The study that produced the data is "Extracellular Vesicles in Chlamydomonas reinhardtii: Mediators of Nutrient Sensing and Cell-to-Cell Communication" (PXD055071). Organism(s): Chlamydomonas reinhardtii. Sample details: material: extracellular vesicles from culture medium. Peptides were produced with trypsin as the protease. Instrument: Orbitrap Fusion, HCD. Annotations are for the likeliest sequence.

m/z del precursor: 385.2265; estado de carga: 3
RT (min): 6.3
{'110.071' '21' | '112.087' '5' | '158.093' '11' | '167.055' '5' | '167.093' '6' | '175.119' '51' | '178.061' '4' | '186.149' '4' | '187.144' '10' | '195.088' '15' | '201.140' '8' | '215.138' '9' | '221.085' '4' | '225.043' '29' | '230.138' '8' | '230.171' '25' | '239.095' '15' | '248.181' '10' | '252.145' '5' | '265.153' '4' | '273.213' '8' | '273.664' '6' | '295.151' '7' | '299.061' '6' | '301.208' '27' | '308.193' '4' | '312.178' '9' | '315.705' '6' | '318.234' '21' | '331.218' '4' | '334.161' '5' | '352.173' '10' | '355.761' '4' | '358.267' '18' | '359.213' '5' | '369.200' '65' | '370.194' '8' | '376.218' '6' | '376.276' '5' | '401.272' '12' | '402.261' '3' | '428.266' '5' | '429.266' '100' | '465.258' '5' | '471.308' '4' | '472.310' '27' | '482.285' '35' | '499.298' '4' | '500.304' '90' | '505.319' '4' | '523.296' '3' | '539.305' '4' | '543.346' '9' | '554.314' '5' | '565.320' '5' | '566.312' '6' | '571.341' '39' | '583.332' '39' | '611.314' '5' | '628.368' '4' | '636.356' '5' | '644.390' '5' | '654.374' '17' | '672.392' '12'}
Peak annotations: 110.071 (imm H); 112.087 (imm R-17); 158.093 (y1-17); 167.093 (GH-28 internal); 175.119 (y1); 187.144 (TL-28 internal); 195.088 (GH internal); 215.138 (TL internal); 230.171 (cleaved tag); 273.213 (a1); 295.151 (y2-17); 301.208 (b1); 312.178 (y2); 352.173 (y3-17); 369.200 (y3); 401.272 (a2); 429.266 (b2); 465.258 (y4-17); 472.310 (a3); 482.285 (y4); 500.304 (b3); 543.346 (a4); 554.314 (b4-17); 565.320 (y5-18); 571.341 (b4); 583.332 (y5); 636.356 (y6-18); 644.390 (a5); 654.374 (y6); 672.392 (b5)
ID: [TMT6plex]-AQAATLGHR 99%
Mods: a TMT 6/10/11-plex tag on the N-terminus | Calculated mass: 1152.6566 Da | Mass error: +0.9 ppm | Explained intensity: 74% | Cleavages seen: 8 of 8 | Protein match: Uncharacterized protein (CHLRE_04g227700v5, A0A2K3DUR6) | Residues: 86-94